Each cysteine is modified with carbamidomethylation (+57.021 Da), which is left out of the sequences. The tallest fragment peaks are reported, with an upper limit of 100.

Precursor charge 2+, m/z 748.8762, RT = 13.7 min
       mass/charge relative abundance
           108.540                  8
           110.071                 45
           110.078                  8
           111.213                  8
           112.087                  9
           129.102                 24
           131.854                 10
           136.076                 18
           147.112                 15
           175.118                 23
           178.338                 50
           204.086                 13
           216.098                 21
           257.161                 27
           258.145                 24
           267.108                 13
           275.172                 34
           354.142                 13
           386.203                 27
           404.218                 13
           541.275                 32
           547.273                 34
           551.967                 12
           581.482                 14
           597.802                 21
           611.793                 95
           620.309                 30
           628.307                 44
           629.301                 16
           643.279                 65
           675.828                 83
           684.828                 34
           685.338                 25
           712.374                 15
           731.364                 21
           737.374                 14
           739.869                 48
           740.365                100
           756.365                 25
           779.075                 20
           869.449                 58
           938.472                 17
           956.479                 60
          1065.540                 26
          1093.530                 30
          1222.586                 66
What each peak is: 147.112 is y1 +K; 275.172 is y2 +Q; 404.218 is y3 +E; 541.275 is y4 +H; 628.307 is y5 +S; 643.279 is b5; 756.365 is b6 +L; 869.449 is b7 +L; 956.479 is b8 +S; 1093.530 is b9 +H; 547.273 is b9(2+); 1222.586 is b10 +E; 611.793 is b10(2+); 675.828 is b11(2+) +Q; 129.102 is y1-18; 257.161 is y2-18; 258.145 is y2-17; 386.203 is y3-18; 938.472 is b8-18; 1065.540 is a9; 739.869 is precursor-18(2+); 740.365 is precursor-17(2+); 267.108 is internal HE; 354.142 is internal SHE; 110.071 is imm. H; 112.087 is imm. R-17
Top hit: NREQDLLSHEQK
ID confidence: 98%
Formula: C61H101N21O23 | Theoretical neutral mass: 1495.7379 Da | Mass error: -0.0 ppm | Explained intensity: 73% | Cleavages seen: 7 of 11 | Organism: Homo sapiens

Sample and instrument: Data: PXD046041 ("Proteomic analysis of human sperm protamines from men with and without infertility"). Sample: Homo sapiens. Conditions of this sample: material: sperm; extract: acid-extracted protamines, gel bands of protamine 1 and 2. Proteins were cut into peptides with trypsin. Data were collected on Orbitrap Fusion Lumos.